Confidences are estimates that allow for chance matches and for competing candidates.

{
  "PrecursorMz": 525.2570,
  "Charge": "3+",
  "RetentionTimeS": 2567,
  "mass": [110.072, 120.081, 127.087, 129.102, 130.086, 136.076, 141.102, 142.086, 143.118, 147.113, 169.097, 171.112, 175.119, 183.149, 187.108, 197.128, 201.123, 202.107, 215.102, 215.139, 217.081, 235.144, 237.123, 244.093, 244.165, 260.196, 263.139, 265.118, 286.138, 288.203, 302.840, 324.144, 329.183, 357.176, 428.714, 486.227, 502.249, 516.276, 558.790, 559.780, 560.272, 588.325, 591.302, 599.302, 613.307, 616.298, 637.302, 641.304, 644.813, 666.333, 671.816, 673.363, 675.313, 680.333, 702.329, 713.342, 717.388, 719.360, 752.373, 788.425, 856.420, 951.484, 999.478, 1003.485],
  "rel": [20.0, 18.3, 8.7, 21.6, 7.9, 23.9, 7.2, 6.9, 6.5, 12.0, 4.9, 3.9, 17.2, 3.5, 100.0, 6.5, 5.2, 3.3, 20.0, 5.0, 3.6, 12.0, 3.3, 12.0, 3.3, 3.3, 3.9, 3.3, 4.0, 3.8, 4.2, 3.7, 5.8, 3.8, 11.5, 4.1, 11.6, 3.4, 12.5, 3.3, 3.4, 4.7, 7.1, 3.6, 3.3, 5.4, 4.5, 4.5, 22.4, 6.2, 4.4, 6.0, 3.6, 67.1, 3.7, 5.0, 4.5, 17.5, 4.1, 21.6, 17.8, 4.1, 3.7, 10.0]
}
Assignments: [(175.119, "y1"), (591.302, "y4"), (719.360, "y5"), (856.420, "y6"), (428.714, "y6^2"), (1003.485, "y7"), (502.249, "y7^2"), (558.790, "y8^2"), (616.298, "y9^2"), (644.813, "y10^2"), (680.333, "y11^2"), (215.102, "b2"), (286.138, "b3"), (702.329, "y5-NH3"), (671.816, "y11-NH3^2"), (187.108, "a2"), (143.118, "int. VA-CO"), (171.112, "int. VA"), (244.093, "int. AGD"), (357.176, "int. AGDI"), (110.072, "H immonium"), (120.081, "F immonium")]
Assignment: DVAGDIFHQQC(cam)KR
Estimated probability: 99%
Other candidates: nothing close
PTMs: carbamidomethylation on C11; Theoretical neutral mass: 1572.7467 Da; Precursor mass error: +1.6 ppm; Explained intensity: 60%; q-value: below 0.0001; Order not shown by the fragments: D1-V2, Q10-K12

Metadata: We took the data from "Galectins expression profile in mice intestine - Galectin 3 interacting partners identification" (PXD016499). Species of origin: Mus musculus. Conditions of this sample: strain: C57BL/6; material: jejunum enterocytes. Cleaved with trypsin. Fragmentation by HCD.